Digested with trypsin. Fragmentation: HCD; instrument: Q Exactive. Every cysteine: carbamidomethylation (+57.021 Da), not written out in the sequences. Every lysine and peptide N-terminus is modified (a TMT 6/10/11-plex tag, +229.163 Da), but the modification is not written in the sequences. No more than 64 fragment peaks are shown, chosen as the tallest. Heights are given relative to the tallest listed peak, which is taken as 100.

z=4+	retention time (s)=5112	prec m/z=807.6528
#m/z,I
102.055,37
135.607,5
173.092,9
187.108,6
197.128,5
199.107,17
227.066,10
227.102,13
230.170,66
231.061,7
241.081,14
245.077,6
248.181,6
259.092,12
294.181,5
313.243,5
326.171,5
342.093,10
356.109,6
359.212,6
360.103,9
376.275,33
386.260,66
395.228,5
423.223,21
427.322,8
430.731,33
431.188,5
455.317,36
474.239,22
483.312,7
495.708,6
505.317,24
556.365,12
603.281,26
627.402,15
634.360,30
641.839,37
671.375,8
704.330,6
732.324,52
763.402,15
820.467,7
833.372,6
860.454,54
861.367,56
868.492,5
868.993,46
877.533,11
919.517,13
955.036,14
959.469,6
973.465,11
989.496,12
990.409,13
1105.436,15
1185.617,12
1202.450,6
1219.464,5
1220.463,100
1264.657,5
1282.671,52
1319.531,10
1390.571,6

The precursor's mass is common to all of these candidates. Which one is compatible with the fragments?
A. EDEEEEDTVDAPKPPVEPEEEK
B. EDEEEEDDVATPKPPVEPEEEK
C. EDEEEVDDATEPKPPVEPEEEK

Pick B, EDEEEEDDVATPKPPVEPEEEK.

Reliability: very high
Peak assignments: y1 +K at 376.275; y2 +E at 505.317; y3 +E at 634.360; y4 +E at 763.402; y5 +P at 860.454; y5²⁺ at 430.731; y6 +E at 989.496; y8 +PV at 1185.617; y9 +P at 1282.671; y9²⁺ at 641.839; y10²⁺ +K at 820.467; y11²⁺ +P at 868.993; y12²⁺ +T at 919.517; y13²⁺ +A at 955.036; b1 +E at 359.212; b2 +D at 474.239; b3 +E at 603.281; b4 +E at 732.324; b5 +E at 861.367; b6 +E at 990.409; b7 +D at 1105.436; b8 +D at 1220.463; b9 +V at 1319.531; b10 +A at 1390.571; b13²⁺ +TPK at 973.465; y9-H2O at 1264.657; b8-H2O at 1202.450; a4 at 704.330; a5 at 833.372; int AT at 173.092; int PV at 197.128; int TP at 199.107; int DE-H2O at 227.066; int EP at 227.102; int DD at 231.061; int EE-H2O at 241.081; int DE at 245.077; int EE at 259.092; int PPV at 294.181; int PVE at 326.171; int EDD-H2O at 342.093; int EDD at 360.103; int PPVE at 423.223; int PK-CO at 427.322; int PK at 455.317; int TPK at 556.365; int ATPK at 627.402; int PKPPVE at 877.533; immonium E at 102.055; cleaved tag at 230.170